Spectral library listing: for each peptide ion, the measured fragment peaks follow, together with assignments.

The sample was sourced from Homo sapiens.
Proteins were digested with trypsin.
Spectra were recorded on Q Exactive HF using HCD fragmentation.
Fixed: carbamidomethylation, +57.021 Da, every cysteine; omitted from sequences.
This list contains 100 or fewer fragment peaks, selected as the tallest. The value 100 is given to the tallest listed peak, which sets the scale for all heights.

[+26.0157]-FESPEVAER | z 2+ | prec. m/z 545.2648
120.077	2	?
120.080	96	imm(F)
120.084	3	?
126.058	2	?
128.070	37	?
129.069	3	?
129.102	15	?
130.086	4	?
133.042	4	?
133.060	5	?
136.075	8	?
141.065	2	?
146.096	44	a1
147.112	5	?
155.081	2	?
155.117	4	?
157.097	6	internal-SP-CO
158.092	10	y1-NH3
159.076	3	?
167.081	4	internal-SP-H2O
169.097	3	?
171.076	3	?
174.091	2	b1
175.015	4	?
175.090	2	?
175.118	43	y1
183.112	4	?
185.092	15	internal-SP
185.164	6	?
186.087	2	?
199.107	9	internal-PE-CO
201.087	4	internal-AE
201.123	5	?
202.082	6	?
207.112	2	?
211.119	3	?
212.103	4	?
213.159	3	?
215.102	8	?
225.195	35	?
226.118	7	?
227.102	18	internal-PE
232.140	6	?
243.097	6	?
244.130	4	?
247.144	3	?
253.190	7	?
254.113	3	?
254.149	3	?
272.124	2	?
273.118	10	?
275.138	100	a2
287.134	6	y2-NH3
288.203	4	?
296.123	3	internal-ESP-H2O
298.139	2	?
299.134	9	?
300.155	2	internal-EVA
302.292	2	?
303.133	38	b2
304.161	2	y2
314.134	16	internal-ESP
325.112	3	?
326.170	7	internal-PEV
333.176	4	?
342.140	3	?
350.684	10	y6 2+
358.171	5	y3-NH3
360.152	2	?
369.223	4	?
372.152	3	b3-H2O
375.198	11	y3
385.207	3	?
390.165	8	b3
413.202	5	internal-SPEV
457.240	4	y4-NH3
474.265	27	y4
527.256	4	?
528.237	4	?
532.287	5	?
549.278	5	?
585.297	5	y5-H2O
588.341	3	?
603.307	17	y5
638.323	4	?
678.322	3	?
683.334	6	y6-NH3
700.360	73	y6
700.411	3	?
725.359	3	?
757.382	5	?
769.384	4	y7-H2O
770.370	2	y7-NH3
787.392	65	y7
801.391	3	?
802.390	3	?
898.423	2	y8-H2O
916.439	3	y8
942.446	3	?
1062.509	3	?
Match confidence: fairly high

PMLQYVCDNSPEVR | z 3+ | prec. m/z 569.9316
120.080	37	?
129.102	25	?
130.086	10	?
131.118	13	?
132.080	12	?
133.043	59	imm(C(cam))
136.075	100	imm(Y)
146.026	8	?
147.112	21	?
153.102	33	?
157.097	14	internal-SP-CO
157.108	9	y1-H2O
158.092	17	y1-NH3
171.112	8	?
173.128	15	?
175.118	75	y1
177.102	27	?
183.113	9	?
183.149	8	?
185.055	13	?
185.092	8	internal-SP
197.128	8	?
199.107	13	internal-PE-CO
199.144	12	?
201.105	47	a2
201.123	11	?
202.081	12	internal-NS
208.561	7	?
213.086	12	?
219.148	12	?
227.102	21	internal-PE
229.100	74	b2
230.059	7	?
242.149	26	internal-LQ
247.144	9	?
250.645	26	y4 2+
257.160	9	y2-NH3
274.187	66	y2
276.064	12	internal-CD
296.123	7	?
304.162	9	?
310.049	8	?
338.182	11	?
342.183	34	b3
359.210	19	?
362.026	8	?
385.256	9	?
391.197	10	internal-QYV
403.229	23	y3
452.233	7	b4-H2O
464.686	7	?
470.242	67	b4
483.255	20	y4-NH3
500.282	98	y4
534.021	7	?
587.311	36	y5
605.309	20	a5
633.305	33	b5
684.330	23	y6-NH3
695.130	9	?
701.358	41	y6
722.982	8	?
732.370	16	b6
798.366	10	y7-H2O
799.354	16	y7-NH3
816.385	17	y7
886.667	9	?
928.526	10	?
951.412	9	?
958.393	9	y8-H2O
959.390	24	y8-NH3
976.412	20	y8
1102.964	8	?
1179.868	15	?
1260.048	10	?
1310.297	9	?
1331.795	8	?
Match confidence: high